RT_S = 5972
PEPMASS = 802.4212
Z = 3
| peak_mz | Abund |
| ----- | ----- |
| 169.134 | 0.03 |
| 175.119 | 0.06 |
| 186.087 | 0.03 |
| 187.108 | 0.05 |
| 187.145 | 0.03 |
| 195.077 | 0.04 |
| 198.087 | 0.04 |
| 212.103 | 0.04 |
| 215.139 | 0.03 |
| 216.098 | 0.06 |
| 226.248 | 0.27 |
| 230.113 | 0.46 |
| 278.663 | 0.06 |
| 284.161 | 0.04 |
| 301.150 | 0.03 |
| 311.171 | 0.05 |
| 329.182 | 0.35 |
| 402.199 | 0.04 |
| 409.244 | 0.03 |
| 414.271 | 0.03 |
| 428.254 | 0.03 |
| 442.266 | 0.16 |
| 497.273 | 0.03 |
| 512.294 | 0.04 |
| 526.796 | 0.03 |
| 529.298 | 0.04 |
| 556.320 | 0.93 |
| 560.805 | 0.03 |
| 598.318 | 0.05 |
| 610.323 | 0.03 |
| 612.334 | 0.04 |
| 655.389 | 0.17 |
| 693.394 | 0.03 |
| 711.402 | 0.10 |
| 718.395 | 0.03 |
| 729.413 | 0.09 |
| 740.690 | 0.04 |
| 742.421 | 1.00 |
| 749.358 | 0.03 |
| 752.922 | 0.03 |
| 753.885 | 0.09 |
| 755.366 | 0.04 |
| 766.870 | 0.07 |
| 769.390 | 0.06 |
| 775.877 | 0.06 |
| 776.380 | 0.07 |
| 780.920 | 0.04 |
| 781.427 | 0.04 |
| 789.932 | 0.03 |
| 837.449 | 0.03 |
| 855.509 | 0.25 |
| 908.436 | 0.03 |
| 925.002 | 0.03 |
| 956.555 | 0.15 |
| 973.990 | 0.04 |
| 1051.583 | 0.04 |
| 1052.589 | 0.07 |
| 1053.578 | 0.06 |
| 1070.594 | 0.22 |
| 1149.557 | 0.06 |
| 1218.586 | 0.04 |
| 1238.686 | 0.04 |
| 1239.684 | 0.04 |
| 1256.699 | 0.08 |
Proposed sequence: TQVISTVGS(ph)PVSVNTISVPVNAR (99%)
Mods: phosphorylation on S9; Formula: C100H174N29O37P; Precursor mass error: +2.3 ppm; Matched intensity: 82%; Bond coverage: 13 of 22; Measured neutral mass: 2404.242 Da; Stretches of unproven order: T1-Q2, T6-V7, G8-V11, S12-V13, P19-A22
Assigned peaks:
  175.119 y1
  186.087 int NA
  187.108 int VS
  187.145 int TI-CO
  198.087 int NT-H2O
  212.103 b2-H2O
  215.139 int TI
  216.098 int NT
  230.113 b2
  278.663 y5^2+
  284.161 int PVS
  301.150 int SVN
  311.171 b3-H2O
  329.182 b3
  402.199 int SVNT
  414.271 a4
  428.254 y8^2+
  442.266 b4
  497.273 int PVSVN
  526.796 y10-H2O^2+
  529.298 b5
  556.320 y5
  598.318 int PVSVNT
  612.334 b6-H2O
  655.389 y6
  711.402 b7-H2O
  718.395 y14-NH3^2+
  729.413 b7
  742.421 y7
  789.932 y16-H3PO4^2+
  855.509 y8
  956.555 y9
  973.990 y19-NH3^2+
  1051.583 b11-H3PO4
  1052.589 y10-H2O
  1053.578 y10-NH3
  1070.594 y10
  1149.557 b11
  1218.586 b12-H2O
  1238.686 y12-H2O
  1239.684 y12-H2O 13C
  1256.699 y12

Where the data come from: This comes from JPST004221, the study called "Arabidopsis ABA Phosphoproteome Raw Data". Organism of origin: Arabidopsis thaliana. Sample conditions: strain: Col-0; genotype: wild type; material: root; treatment: abscisic acid (ABA); dose: 50 µM; time: 0 min; extract: phosphopeptide enrichment (HAMMOC). Proteins were subjected to digestion with trypsin. Run on Q Exactive, fragmented with HCD.